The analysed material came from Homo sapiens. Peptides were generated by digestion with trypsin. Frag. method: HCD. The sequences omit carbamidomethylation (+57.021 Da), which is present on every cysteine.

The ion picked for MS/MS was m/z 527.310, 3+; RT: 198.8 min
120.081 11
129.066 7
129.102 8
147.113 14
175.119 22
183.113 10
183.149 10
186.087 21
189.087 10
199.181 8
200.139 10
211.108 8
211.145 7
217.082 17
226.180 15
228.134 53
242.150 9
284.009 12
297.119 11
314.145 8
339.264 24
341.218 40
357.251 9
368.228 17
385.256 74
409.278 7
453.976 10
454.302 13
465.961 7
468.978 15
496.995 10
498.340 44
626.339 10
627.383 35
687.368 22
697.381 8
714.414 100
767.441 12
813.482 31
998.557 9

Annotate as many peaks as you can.
y1 +R at 175.119, y3 +PL at 385.256, y4 +L at 498.340, y5 +E at 627.383, y6 +S at 714.414, y7 +V at 813.482, y9 +GQ at 998.557, b2 +LN at 228.134, b3 +L at 341.218, b4 +L at 454.302, b7 +QGQ at 767.441, y3-NH3 at 368.228, y6-NH3 at 697.381, b2-NH3 at 211.108, a2 at 200.139, internal LP-CO at 183.149, internal QG at 186.087, internal SE-CO at 189.087, internal LP at 211.145, internal SE at 217.082, internal LQ at 242.150, internal QGQ at 314.145

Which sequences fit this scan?
LNLLQGQVSELPLR, high

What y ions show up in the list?
y1, y3, y4, y5, y6, y7 and y9.

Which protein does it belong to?
MRN complex-interacting protein (MRNIP, Q6NTE8), residues 59 to 72.